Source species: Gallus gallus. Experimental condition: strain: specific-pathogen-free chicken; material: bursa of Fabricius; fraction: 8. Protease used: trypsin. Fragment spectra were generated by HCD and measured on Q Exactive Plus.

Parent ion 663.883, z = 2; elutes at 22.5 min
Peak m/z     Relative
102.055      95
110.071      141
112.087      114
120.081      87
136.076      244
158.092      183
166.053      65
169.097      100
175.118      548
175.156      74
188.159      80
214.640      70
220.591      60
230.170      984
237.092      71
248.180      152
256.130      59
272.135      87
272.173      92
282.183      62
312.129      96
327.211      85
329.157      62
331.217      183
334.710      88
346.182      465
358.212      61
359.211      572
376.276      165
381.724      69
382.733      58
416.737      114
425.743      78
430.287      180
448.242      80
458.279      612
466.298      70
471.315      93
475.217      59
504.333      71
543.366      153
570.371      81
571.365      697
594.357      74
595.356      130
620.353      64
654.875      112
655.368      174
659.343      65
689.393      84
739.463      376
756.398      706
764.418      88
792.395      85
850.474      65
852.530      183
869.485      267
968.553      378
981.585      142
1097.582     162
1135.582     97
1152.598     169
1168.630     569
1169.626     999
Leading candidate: (+229.16)-EVLPALEGNR
P(correct): 0.99
Chemical formula: C55[13C]4H100N15[15N]O18 | Monoisotopic mass: 1325.7506 Da | Share of listed intensity explained: 60% | Measured neutral mass: 1325.751 Da | Order not shown by the fragments: G8-N9
Peaks accounted for: 175.118 -> y_1; 346.182 -> y_3; 475.217 -> y_4; 659.343 -> y_6; 756.398 -> y_7; 869.485 -> y_8; 968.553 -> y_9; 359.211 -> b_1; 458.279 -> b_2; 571.365 -> b_3; 739.463 -> b_5; 852.530 -> b_6; 981.585 -> b_7; 158.092 -> y_1-NH3; 272.135 -> y_2-NH3; 329.157 -> y_3-NH3; 331.217 -> a_1; 430.287 -> a_2; 543.366 -> a_3; 654.875 -> precursor-H2O 2+; 655.368 -> precursor-NH3 2+; 169.097 -> int PA; 282.183 -> int LPA; 102.055 -> E immonium; 112.087 -> R-NH3 immonium; 230.170 -> cleaved tag